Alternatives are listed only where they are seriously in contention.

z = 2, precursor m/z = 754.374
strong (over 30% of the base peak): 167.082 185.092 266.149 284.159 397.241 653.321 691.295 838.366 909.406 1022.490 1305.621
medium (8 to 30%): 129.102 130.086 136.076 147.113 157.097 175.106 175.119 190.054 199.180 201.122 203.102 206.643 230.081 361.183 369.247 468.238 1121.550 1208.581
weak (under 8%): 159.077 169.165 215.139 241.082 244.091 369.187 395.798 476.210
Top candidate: TTPSVIAFTNDGER - high, 99%
PTMs: none
Explained intensity: 75%
Neutral mass: 1506.733 Da
Order not fixed by the main ion series: T9-N10, G12-E13
Interpreted peaks: y1 (175.12), y3 (361.18), y4 (476.21), y6 (691.30), y7 (838.37), y8 (909.41), y9 (1022.49), y10 (1121.55), y11 (1208.58), y12 (1305.62), y12^2 (653.32), b2 (203.10), b2-H2O (185.09), b5-H2O (468.24), a2 (175.11), internal PSV-H2O (266.15), internal PSV (284.16), internal PSVI (397.24)

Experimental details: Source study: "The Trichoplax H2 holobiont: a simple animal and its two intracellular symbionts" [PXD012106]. The sample analysed here came from Trichoplax sp. H2. Protease for the digest: trypsin. Acquisition details: instrument Q Exactive, fragmentation HCD.